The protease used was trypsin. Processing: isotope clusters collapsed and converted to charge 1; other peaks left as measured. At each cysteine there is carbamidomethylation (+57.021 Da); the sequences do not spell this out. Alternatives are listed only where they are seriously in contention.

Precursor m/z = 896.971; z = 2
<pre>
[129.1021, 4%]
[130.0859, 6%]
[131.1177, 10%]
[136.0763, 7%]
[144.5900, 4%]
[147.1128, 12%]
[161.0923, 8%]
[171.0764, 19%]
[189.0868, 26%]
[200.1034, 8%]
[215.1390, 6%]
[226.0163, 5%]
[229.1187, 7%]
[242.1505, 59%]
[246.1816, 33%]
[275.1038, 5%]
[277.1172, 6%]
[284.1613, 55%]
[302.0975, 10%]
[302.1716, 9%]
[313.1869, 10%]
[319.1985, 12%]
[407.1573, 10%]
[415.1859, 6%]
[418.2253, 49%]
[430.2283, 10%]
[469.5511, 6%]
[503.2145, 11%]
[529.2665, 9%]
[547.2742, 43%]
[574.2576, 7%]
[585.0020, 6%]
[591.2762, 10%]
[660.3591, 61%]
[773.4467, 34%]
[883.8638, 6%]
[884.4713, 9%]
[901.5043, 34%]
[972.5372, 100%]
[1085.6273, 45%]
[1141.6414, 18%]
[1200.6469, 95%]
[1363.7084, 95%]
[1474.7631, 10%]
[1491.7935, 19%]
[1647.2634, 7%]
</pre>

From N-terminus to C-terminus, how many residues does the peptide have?
Residue count: 16.

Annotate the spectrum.
ion	m/z
y1 +K	147.1128
y2 +V	246.1816
y4 +GD	418.2253
y5 +E	547.2742
y6 +L	660.3591
y7 +I	773.4467
y8 +Q	901.5043
y9 +A	972.5372
y10 +L	1085.6273
y11 +D	1200.6469
y12 +Y	1363.7084
y13 +Q	1491.7935
b2 +ST	189.0868
b3 +L	302.1716
b4 +Q	430.2283
y1-18	129.1021
y1-17	130.0859
y5-18	529.2665
y8-17	884.4713
y13-17	1474.7631
b2-18	171.0764
b3-18	284.1613
a2	161.0923
int. AQ	200.1034
int. TL	215.1390
int. DL	229.1187
int. LQ	242.1505
int. EGD	302.0975
int. LAQ	313.1869
int. QYD	407.1573
int. LEGD	415.1859
imm Y	136.0763

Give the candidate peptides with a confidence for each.
STLQYDLAQILEGDVK
Confidence: 99%

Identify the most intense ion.
The ion at m/z 972.5372 is y9, corresponding to the last 9 residues (AQILEGDVK), charge 1+.